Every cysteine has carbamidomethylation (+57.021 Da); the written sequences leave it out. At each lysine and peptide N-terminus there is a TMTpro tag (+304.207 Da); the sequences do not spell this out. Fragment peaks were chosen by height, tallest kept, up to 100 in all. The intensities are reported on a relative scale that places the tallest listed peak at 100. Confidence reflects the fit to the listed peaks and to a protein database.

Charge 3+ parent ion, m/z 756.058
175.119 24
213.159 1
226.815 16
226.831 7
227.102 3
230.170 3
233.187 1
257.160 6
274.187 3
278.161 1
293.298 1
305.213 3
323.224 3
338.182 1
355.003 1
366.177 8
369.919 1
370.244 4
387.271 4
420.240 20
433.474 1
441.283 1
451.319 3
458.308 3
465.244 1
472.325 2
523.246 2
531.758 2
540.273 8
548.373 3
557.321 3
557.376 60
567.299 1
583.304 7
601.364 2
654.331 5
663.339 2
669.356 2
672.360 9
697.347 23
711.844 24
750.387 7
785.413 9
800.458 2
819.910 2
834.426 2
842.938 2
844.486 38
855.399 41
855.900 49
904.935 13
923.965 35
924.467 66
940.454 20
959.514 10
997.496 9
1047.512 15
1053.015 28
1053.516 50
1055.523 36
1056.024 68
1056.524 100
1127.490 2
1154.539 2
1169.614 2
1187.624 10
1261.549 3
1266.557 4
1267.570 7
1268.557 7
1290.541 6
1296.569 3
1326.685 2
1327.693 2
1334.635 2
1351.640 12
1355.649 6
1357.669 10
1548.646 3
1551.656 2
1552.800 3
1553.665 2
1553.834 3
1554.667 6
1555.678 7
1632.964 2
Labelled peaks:
175.12	y1
274.19	y2
387.27	y3
458.31	y4
557.38	y5
844.49	y8
959.51	y9
1187.62	y11
672.36	y12^2
785.41	y14^2
923.97	y16^2
420.24	b1
583.30	b2
697.35	b3
540.27	b6^2
654.33	b8^2
711.84	b9^2
855.40	b12^2
904.94	b13^2
940.45	b14^2
257.16	y2-NH3
370.24	y3-NH3
441.28	y4-NH3
1169.61	y11-H2O
1552.80	y14-NH3
531.76	b6-NH3^2
669.36	a3
750.39	parent-NH3^3
213.16	internal LV
227.10	internal PE
305.21	intact tag
855.90	b12^2 iso1
924.47	y16^2 iso1
Proposed sequence: DYNPERVEDTADVALVR
Assignment confidence: confident
Explained intensity: 52%
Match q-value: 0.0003
Species: Bdellovibrio bacteriovorus

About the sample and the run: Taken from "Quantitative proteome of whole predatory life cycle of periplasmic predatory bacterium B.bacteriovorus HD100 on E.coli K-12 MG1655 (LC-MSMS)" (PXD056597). The sample was prepared from Bdellovibrio bacteriovorus HD100. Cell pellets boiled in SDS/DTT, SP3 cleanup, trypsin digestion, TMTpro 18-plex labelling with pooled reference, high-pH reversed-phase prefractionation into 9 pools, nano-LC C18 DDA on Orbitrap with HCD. Experimental condition: strain: HD100 and K-12 MG1655; material: cell pellet; genotype: wild type; medium: Ca/HEPES buffer. Cleavage enzyme: trypsin. Instrument for these spectra: Orbitrap Fusion Lumos.